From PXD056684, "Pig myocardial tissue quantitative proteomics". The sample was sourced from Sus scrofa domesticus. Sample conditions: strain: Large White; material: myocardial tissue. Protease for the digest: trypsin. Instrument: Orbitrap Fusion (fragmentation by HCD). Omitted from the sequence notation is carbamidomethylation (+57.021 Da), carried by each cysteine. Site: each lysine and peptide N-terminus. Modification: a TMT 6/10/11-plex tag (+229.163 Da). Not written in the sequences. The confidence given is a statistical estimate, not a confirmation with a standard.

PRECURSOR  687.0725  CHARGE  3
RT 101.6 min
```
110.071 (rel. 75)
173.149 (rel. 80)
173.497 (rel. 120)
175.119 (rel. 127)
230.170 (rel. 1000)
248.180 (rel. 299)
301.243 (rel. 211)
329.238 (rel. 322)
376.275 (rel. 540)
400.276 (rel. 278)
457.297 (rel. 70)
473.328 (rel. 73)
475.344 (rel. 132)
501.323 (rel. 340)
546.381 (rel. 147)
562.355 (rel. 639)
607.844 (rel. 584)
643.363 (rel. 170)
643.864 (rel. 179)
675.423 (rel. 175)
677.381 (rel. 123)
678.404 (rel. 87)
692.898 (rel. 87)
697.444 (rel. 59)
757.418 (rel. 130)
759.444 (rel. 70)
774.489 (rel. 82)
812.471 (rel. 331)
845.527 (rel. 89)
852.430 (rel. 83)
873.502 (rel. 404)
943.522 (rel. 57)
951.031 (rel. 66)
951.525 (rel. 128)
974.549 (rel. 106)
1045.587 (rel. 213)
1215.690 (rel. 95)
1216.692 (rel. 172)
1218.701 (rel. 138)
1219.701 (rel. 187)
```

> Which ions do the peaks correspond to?
tag ion at 230.170, y1 at 376.275, y2 at 475.344, y3 at 546.381, b6 2+ at 607.844, b7 2+ at 643.363, b7 2+ isotope at 643.864, y4 at 675.423, b8 2+ at 692.898, b9 2+ at 757.418, y5 at 774.489, y6 at 845.527, y7-NH3 at 943.522

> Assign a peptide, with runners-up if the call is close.
TKFYTDAVEAVK
Posterior probability: 99%